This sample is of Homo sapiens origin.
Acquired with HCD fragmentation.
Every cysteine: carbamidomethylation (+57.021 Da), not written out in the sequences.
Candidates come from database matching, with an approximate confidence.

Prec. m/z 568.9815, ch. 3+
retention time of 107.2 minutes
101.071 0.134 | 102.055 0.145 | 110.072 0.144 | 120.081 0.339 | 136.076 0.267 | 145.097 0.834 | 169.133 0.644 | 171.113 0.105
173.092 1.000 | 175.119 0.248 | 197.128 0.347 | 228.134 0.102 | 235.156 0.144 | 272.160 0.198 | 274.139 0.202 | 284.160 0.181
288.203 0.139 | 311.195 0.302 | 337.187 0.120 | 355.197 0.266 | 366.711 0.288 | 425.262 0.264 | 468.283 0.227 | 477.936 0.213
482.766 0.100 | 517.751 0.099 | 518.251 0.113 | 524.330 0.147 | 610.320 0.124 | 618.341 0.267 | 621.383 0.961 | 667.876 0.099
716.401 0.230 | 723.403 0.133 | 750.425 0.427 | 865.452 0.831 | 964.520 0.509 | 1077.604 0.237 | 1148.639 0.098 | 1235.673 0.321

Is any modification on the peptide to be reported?
None.

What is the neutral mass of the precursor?
Using (m/z − 1.00728) × 3, the mass is 1703.923 Da.

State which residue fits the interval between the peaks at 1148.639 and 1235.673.
The step is 87.034; serine (S) has residue mass 87.032 and matches it.

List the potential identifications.
TATPVSALVDEPVHIR [0.99]

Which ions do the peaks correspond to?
{"y_1": 175.119, "y_2": 288.203, "y_3": 425.262, "y_4": 524.330, "y_5": 621.383, "y_5 2+": 311.195, "y_6": 750.425, "y_7": 865.452, "y_8": 964.520, "y_8 2+": 482.766, "y_9": 1077.604, "y_10": 1148.639, "y_11": 1235.673, "y_11 2+": 618.341, "y_12 2+": 667.876, "y_13 2+": 716.401, "y_13 3+": 477.936, "b_2": 173.092, "b_3": 274.139, "y_6-H2O 2+": 366.711, "b_7-H2O": 610.320, "b_8-H2O": 723.403, "a_2": 145.097, "internal PV-CO": 169.133, "internal PV": 197.128, "internal SAL": 272.160, "internal PVS": 284.160, "internal PVSA": 355.197, "internal PVSAL": 468.283, "Imm-E": 102.055, "Imm-H": 110.072}